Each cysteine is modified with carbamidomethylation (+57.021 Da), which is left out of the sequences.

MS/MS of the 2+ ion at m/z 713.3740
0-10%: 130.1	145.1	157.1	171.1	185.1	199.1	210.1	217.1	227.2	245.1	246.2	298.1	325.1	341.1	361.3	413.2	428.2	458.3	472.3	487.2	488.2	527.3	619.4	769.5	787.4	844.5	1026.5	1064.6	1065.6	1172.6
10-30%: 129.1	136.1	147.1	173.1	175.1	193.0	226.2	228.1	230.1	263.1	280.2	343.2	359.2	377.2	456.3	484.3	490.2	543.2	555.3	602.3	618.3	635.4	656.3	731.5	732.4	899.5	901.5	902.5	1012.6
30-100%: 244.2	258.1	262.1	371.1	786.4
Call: GVPCLIAIDQDPK
Confidence: confident
Theoretical neutral mass: 1424.7334 Da
Precursor mass error: +0.1 ppm
Intensity explained: 30%
Cleavages seen: 10 of 12
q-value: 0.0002
Protein match: Ketol-acid reductoisomerase (NADP(+)) (ilvC, A0QUX8)
Residues the ladder does not order: G1-V2, A7-I8
Annotation:
244.2	y2
786.4	y7
1012.6	y9
129.1	a2 or y1-H2O
899.5	y8
635.4	y11(2+)
359.2	y3
602.3	y5
147.1	y1
226.2	a3 or y2-H2O
527.3	b5
487.2	y4
1172.6	y10
787.4	y7 M+1
769.5	y7-NH3
341.1	y3-H2O
157.1	b2

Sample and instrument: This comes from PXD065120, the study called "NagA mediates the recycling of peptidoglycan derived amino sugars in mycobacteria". The specimen is from Mycolicibacterium smegmatis. Conditions of this sample: material: whole cells; medium: Middlebrook 7H9; time: mid-exponential phase (OD600 0.8); genotype: nagA deletion mutant. Enzyme used for proteolysis: trypsin. The instrument was Orbitrap Fusion. MS2 resolution: low (0.5 m/z tolerance).